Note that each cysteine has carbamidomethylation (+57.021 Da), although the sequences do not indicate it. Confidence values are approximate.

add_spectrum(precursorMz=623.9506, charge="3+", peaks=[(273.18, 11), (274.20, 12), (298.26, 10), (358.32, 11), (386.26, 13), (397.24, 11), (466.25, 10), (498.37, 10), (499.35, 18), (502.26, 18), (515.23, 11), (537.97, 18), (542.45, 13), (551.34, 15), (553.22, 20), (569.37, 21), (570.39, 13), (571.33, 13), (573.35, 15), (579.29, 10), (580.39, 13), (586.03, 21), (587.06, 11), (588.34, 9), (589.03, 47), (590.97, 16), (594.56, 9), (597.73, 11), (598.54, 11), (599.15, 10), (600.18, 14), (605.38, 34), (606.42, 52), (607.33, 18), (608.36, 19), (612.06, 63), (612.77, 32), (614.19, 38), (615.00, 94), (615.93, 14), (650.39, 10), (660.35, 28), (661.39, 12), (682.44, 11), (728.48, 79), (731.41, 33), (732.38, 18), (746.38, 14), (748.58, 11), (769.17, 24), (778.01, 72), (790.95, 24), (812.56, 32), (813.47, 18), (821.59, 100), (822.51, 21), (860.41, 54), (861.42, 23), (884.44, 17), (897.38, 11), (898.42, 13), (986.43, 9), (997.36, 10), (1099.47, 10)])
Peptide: NNSVGKPSAMDSESYQR - confident
Modified residues: none; Theoretical neutral mass: 1868.8323 Da; Backbone bonds with an ion: 9 of 16; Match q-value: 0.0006
Peak labels: 466.25 is y3 | 553.22 is y4 | 682.44 is y5 | 884.44 is y7 | 728.48 is y13++ | 778.01 is y14++ | 821.59 is y15++ | 600.18 is b6 | 986.43 is b10 | 551.34 is b11++ | 397.24 is b4-H2O | 769.17 is y6 or y14-H2O++

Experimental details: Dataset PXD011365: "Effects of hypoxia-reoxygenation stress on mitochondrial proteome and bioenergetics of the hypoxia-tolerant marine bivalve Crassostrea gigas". Source organism: Magallana gigas. Sample details: material: gill mitochondria; extract: phosphoprotein-enriched mitochondrial proteins. The proteins had been digested by trypsin. Expect fragment mass errors of up to 0.5 m/z.